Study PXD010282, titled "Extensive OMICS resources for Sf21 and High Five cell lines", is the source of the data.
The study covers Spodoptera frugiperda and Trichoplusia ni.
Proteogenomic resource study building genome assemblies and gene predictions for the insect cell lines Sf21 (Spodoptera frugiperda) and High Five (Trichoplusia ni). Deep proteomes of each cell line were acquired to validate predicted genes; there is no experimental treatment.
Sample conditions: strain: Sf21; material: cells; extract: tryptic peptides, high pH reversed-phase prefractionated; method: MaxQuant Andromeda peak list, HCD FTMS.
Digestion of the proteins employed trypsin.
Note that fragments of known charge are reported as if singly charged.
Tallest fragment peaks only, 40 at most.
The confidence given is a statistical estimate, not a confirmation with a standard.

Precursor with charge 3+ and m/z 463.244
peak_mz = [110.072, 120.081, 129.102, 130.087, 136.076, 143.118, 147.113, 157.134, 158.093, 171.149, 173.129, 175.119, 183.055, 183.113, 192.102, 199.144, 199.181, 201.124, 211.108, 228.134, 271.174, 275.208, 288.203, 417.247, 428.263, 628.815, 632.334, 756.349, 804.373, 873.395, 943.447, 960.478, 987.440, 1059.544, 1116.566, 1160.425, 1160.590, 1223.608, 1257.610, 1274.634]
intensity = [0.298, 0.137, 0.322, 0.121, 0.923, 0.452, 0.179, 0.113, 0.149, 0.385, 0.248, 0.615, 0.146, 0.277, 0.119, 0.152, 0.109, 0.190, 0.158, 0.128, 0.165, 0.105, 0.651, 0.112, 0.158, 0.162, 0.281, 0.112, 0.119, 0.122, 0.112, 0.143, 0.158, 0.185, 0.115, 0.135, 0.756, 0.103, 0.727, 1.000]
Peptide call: LNTVREEEELR [99%]
Formula: C57H98N18O22; Calculated mass: 1386.7103 Da; Matched intensity: 55%; Bond coverage: 8 of 10; Precursor neutral mass: 1386.710 Da; Order taken from the database: none
Labelled peaks: 175.119 y1 | 288.203 y2 | 417.247 y3 | 804.373 y6 | 960.478 y7 | 1059.544 y8 | 1160.590 y9 | 1274.634 y10 | 228.134 b2 | 158.093 y1-NH3 | 271.174 y2-NH3 | 943.447 y7-NH3 | 1257.610 y10-NH3 | 628.815 y10-H2O++ | 211.108 b2-NH3 | 173.129 int(TV-CO) | 183.113 int(TV-H2O) | 201.124 int(TV)